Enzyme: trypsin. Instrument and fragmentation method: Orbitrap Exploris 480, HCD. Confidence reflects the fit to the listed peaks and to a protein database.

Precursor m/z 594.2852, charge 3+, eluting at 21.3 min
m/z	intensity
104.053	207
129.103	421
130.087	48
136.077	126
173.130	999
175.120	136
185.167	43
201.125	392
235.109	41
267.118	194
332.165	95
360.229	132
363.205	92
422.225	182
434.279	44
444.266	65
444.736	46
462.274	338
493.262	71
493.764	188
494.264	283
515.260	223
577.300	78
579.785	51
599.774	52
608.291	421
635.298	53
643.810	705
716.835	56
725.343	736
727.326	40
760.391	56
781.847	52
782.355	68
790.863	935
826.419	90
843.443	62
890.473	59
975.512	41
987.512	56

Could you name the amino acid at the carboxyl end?
Arginine, symbol R.

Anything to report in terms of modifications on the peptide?
The answer is no.

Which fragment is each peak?
175.120 -> y1 +R, 843.443 -> y6, 422.225 -> y6++, 515.260 -> y8++ +GE, 579.785 -> y9++ +E, 608.291 -> y10++ +G, 643.810 -> y11++ +A, 725.343 -> y12++ +Y, 790.863 -> y13++ +M, 201.125 -> b2 +SI, 332.165 -> b3 +M, 826.419 -> y6-NH3, 599.774 -> y10-NH3++, 635.298 -> y11-NH3++, 716.835 -> y12-NH3++, 781.847 -> y13-H2O++, 782.355 -> y13-NH3++, 173.130 -> a2, 235.109 -> internal YA, 104.053 -> imm M, 136.077 -> imm Y

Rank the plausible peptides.
SIMYAGEGEPFMHRR - high

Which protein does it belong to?
Radical SAM protein (C3Y92_20320, A0A4P6I664, Solidesulfovibrio carbinolicus), residues 80 to 94.

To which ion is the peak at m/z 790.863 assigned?
m/z 790.863, ion y13++, the last 13 residues (MYAGEGEPFMHRR), charge 2+.